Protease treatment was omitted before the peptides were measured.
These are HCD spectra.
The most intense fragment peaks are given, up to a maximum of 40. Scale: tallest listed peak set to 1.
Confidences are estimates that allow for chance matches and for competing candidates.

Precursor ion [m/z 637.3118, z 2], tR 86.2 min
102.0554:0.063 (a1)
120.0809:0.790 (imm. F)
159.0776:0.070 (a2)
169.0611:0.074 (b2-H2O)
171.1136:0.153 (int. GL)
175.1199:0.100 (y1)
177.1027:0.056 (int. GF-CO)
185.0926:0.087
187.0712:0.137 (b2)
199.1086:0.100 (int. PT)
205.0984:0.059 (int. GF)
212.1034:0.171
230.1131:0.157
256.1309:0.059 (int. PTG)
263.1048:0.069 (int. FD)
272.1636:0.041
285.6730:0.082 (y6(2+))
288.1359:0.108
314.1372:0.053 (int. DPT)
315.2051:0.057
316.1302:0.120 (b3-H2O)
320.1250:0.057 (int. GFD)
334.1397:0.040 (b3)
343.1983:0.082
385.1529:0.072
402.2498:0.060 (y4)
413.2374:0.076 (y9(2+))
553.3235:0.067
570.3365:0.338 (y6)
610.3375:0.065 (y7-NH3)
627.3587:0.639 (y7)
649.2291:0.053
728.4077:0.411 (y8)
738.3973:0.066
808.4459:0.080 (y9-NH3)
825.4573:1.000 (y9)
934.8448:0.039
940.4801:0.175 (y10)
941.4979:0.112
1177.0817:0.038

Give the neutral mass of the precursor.
Take the m/z, subtract 1.00728, multiply what remains by 2, and you get 1272.609 Da.

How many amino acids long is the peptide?
Residue count: 13.

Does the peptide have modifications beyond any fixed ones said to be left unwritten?
No reportable modification.

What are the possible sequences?
EGFDPTGPAGLGR
Confidence: confident
Other candidates: none close

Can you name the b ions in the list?
b2 and b3.

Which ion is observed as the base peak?
Assignment for m/z 825.4573: y9, i.e. the last 9 residues (PTGPAGLGR), charge 1+.

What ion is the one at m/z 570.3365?
Peak at m/z 570.3365, assigned y6: the last 6 residues (PAGLGR), charge 1+.

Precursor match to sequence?
Theory gives m/z 637.3122; the error is then -0.6 ppm.